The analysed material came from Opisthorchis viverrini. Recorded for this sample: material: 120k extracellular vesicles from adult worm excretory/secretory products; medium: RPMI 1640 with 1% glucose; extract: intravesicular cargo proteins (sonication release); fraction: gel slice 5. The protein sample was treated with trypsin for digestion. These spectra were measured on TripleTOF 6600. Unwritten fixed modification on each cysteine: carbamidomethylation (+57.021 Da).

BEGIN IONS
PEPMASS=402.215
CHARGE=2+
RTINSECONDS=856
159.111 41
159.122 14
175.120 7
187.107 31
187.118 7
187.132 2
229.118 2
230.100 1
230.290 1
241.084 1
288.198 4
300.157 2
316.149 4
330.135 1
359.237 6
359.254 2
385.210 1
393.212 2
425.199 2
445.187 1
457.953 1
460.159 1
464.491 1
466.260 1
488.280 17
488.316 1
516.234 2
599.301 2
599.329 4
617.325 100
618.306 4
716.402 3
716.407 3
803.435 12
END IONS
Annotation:
* 175.120 = y1 +R
* 288.198 = y2 +I
* 359.237 = y3 +A
* 488.280 = y4 +E
* 617.325 = y5 +E
* 716.402 = y6 +V
* 187.107 = b2 +SV
* 316.149 = b3 +E
* 445.187 = b4 +E
* 516.234 = b5 +A
* 599.329 = y5-H2O
* 300.157 = y5-H2O^2
* 159.111 = a2
* 393.212 = prec-H2O^2
* 803.435 = prec
* 229.118 = int VE
Leading candidate: SVEEAIR
Posterior probability: 99%
Mods: none; Calculated monoisotopic mass: 802.4185 Da; Intensity explained: 83%; Backbone bonds with an ion: 6 of 6; Species: Opisthorchis viverrini; Measured neutral mass: 802.415 Da; Order taken from the database: none